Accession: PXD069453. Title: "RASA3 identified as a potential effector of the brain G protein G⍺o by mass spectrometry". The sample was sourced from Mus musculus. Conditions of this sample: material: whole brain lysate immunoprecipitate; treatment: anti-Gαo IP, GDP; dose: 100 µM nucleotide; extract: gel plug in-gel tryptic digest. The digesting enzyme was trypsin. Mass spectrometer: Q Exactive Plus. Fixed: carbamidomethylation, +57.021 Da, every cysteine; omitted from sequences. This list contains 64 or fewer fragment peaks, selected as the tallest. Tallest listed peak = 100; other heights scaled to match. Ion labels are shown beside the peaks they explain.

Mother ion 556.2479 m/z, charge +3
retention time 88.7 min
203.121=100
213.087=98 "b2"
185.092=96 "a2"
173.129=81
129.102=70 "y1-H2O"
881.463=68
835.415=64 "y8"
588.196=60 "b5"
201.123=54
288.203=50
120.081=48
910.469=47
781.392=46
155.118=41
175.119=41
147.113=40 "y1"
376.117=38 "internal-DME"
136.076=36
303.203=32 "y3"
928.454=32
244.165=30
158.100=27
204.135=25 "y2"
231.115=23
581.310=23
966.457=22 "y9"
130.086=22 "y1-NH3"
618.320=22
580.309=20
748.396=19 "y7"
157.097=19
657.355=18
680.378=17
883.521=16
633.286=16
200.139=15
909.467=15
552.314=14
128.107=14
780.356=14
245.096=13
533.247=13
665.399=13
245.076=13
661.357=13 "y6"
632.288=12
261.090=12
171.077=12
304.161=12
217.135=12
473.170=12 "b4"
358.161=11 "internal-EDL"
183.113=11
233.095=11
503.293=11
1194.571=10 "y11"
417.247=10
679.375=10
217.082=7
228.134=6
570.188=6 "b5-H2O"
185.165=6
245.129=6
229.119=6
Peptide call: [+26.0157]-ADMEDLMSSKDDVGK (0.85)
Monoisotopic mass: 1665.7226 Da; Cleavages seen: 10 of 14; Order not shown by the fragments: A1-D2, M3-E4, K10-D12